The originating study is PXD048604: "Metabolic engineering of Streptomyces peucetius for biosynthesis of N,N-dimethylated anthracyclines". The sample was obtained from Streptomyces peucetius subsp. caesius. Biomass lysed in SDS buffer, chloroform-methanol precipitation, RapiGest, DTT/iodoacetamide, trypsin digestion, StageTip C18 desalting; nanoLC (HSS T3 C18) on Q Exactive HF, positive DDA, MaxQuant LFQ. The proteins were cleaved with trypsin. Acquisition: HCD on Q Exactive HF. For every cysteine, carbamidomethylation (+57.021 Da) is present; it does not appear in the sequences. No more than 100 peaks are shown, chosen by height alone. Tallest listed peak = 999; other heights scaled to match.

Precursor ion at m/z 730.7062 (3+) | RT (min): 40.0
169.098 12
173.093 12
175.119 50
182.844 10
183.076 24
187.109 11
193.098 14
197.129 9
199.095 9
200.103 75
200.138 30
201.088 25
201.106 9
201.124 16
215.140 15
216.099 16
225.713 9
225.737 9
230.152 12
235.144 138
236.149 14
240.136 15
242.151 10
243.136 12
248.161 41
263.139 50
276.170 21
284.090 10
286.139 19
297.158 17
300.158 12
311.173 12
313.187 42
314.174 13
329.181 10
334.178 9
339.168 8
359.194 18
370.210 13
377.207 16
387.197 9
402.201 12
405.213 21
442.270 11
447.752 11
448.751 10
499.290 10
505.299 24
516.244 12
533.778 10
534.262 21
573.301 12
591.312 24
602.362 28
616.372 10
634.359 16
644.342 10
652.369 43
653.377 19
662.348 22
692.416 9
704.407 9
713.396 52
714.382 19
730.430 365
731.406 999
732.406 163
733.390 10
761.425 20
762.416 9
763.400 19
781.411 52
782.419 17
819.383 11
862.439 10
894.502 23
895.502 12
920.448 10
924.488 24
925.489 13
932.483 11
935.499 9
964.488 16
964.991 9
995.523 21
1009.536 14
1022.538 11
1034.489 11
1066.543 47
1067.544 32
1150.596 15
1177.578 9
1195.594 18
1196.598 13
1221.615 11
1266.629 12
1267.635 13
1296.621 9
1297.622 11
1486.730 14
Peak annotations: internal-AE-CO (173.093), internal-AE-H2O (183.076), internal-AK (200.138), internal-AE (201.088), internal-EL-CO (215.140), y(2)-H2O (230.152), a(2) (235.144), a(2) M+1 (236.149), internal-EL (243.136), y(2) (248.161), b(2) (263.139), internal-GDI (286.139), internal-ELG (300.158), internal-AKE-H2O (311.173), internal-AKE (329.181), b(3) (334.178), y(3)-H2O (359.194), y(3) (377.207), internal-EFK (405.213), internal-AKEL (442.270), y(7)++ (447.752), y(4) (505.299), y(9)++ (533.778), internal-EFKE (534.262), b(5)-H2O (573.301), b(5) (591.312), y(5)-H2O (634.359), y(5) (652.369), y(5) M+1 (653.377), b(6) (704.407), b(7) (761.425), y(6)-H2O (763.400), y(6) (781.411), y(6) M+1 (782.419), y(7) (894.502), y(7) M+1 (895.502), y(16)-NH3++ (920.448), b(8) (924.488), b(8) M+1 (925.489), y(17)++ (964.488), y(17)++ M+1 (964.991), b(9) (995.523), y(8) (1009.536), y(9) (1066.543), y(9) M+1 (1067.544), y(10)-H2O (1177.578), y(10) (1195.594), y(10) M+1 (1196.598), y(11) (1266.629), y(11) M+1 (1267.635), b(12) (1296.621), b(12) M+1 (1297.622), y(13) (1486.730)
Best candidate: YVAKELGYAEGDIEFKETK, confident, 99%
Elemental formula: C100H152N22O33
Monoisotopic mass: 2189.0892 Da
Explained intensity: 33%
Order not fixed by the main ion series: Y1-V2, K4-E5, T18-K19